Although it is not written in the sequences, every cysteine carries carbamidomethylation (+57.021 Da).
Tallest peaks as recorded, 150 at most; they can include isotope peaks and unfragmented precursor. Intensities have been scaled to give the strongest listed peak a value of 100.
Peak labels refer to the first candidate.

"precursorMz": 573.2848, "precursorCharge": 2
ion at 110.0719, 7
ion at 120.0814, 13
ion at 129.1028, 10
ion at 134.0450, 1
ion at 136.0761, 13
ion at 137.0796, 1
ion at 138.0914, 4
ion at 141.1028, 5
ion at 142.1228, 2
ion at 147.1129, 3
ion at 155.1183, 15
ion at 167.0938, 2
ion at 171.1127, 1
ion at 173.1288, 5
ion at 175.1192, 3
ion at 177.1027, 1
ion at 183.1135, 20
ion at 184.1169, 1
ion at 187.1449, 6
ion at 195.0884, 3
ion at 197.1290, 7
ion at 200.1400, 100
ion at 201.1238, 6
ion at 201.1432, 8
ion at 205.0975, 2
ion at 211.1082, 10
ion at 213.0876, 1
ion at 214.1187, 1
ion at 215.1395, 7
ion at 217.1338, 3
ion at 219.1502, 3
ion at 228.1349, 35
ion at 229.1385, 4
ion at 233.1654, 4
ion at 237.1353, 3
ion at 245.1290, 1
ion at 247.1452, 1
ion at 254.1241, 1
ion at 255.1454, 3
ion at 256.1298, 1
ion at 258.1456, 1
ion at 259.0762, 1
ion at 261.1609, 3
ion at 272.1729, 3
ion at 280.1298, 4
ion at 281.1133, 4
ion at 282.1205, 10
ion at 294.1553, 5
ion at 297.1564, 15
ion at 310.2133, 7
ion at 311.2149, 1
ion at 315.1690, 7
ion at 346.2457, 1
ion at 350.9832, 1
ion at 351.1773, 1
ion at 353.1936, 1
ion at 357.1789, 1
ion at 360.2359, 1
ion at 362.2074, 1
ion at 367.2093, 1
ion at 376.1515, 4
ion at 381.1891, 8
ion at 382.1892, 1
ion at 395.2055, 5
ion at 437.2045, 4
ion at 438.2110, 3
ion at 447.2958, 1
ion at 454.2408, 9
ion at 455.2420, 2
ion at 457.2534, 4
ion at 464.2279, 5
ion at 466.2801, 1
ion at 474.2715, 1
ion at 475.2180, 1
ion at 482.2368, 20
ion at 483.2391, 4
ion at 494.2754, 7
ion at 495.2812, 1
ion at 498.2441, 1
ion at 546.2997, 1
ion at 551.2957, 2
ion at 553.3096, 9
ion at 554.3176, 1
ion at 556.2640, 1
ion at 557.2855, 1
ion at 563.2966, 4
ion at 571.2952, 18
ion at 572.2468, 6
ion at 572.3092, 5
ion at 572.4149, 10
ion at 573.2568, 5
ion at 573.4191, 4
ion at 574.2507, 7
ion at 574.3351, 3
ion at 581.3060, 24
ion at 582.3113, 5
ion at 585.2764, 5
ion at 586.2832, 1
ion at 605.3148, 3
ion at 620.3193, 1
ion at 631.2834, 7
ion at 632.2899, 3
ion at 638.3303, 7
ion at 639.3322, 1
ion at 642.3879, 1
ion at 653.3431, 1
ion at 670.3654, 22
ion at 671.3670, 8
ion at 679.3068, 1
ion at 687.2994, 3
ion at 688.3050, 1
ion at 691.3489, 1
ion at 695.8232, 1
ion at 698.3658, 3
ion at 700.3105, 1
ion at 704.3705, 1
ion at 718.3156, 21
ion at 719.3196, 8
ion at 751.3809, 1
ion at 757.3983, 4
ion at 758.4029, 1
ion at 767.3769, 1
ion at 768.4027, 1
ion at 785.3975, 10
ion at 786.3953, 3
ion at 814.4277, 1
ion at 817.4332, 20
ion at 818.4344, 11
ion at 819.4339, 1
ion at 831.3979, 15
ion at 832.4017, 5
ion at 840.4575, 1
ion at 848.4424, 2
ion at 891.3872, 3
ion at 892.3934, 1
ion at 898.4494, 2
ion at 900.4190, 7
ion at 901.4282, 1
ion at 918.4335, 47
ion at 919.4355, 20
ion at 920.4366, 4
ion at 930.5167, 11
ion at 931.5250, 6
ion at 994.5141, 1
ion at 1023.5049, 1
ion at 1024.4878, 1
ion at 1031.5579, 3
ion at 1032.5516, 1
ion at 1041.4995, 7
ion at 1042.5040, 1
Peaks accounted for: y1 134.05 | y2 281.11 | y4 437.20 | y6 631.28 | y7 718.32 | y8 831.40 | y9 918.43 | b2 228.13 | b3 315.17 | y7-H2O 700.31 | y9-H2O 900.42 | b2-NH3 211.11 | b3-H2O 297.16 | b7-H2O 691.35 | b10-H2O 994.51 | a2 200.14 | int. GH-CO 167.09 | int. LS-CO 173.13 | int. GF-CO 177.10 | int. LS-H2O 183.11 | int. GH 195.09 | int. LS 201.12 | int. GF 205.10 | int. HV 237.14 | int. LSG 258.15 | int. SGH 282.12 | int. GHV 294.16 | int. GHVG 351.18 | int. SGHV 381.19 | int. LSGH 395.21 | immonium H 110.07 | immonium F 120.08 | int. LS-H2O 13C 184.12 | a2 13C 201.14 | b2 13C 229.14 | int. SGHV 13C 382.19 | y6 13C 632.29 | y7 13C 719.32 | y8 13C 832.40 | y9-H2O 13C 901.43 | y9 13C 919.44 | y9 13C2 920.44
Top candidate: NLSLSGHVGFD
Probability correct: 0.99
Explained intensity: 48% | Cleavages seen: 7 of 10 | From protein: Septin-11 (SEPTIN11, Q9NVA2) | Residues: 15-25 | Order not fixed by the main ion series: N1-L2, G6-H7, V8-G9

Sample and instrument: Sampled organism(s): Homo sapiens. Fragmentation by HCD.